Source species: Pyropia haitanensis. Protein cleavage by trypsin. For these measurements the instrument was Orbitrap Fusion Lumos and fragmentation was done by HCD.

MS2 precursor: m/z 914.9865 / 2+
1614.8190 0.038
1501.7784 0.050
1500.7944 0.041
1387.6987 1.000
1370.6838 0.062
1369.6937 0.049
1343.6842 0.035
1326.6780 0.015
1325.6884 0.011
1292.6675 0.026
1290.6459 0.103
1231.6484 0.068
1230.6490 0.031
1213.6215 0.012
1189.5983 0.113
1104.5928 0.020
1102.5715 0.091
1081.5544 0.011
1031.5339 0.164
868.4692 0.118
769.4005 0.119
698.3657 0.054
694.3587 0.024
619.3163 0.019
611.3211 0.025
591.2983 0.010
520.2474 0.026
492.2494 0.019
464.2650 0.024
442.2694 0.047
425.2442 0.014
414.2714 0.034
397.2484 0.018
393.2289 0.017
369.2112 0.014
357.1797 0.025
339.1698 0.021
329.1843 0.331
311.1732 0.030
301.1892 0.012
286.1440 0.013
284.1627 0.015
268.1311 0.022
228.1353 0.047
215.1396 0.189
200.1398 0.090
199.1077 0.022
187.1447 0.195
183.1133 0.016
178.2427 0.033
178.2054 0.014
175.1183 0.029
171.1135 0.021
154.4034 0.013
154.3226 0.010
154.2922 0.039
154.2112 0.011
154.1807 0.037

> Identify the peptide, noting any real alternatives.
TLNLPTSAYVASFAFAR
Assignment confidence: 99%

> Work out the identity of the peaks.
171.1135	internal VA
175.1183	y(1)
187.1447	a(2)
199.1077	internal PT
200.1398	internal LN-CO
215.1396	b(2)
228.1353	internal LN
301.1892	a(3)
311.1732	b(3)-H2O
329.1843	b(3)
357.1797	internal PTSA
393.2289	y(3)
414.2714	a(4)
425.2442	b(4)-NH3
442.2694	b(4)
464.2650	y(4)
611.3211	y(5)
694.3587	y(13)^2
698.3657	y(6)
769.4005	y(7)
868.4692	y(8)
1031.5339	y(9)
1102.5715	y(10)
1189.5983	y(11)
1290.6459	y(12)
1369.6937	y(13)-H2O
1370.6838	y(13)-NH3
1387.6987	y(13)
1500.7944	y(14)
1614.8190	y(15)

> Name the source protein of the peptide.
R-phycoerythrin alpha chain (cpeA, O20206, Pyropia yezoensis), residues 119 to 135 (shared; other genes: 1).

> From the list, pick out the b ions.
b2, b3 and b4.

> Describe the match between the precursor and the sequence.
The m/z calculates to 914.9832, so the error is +3.6 ppm.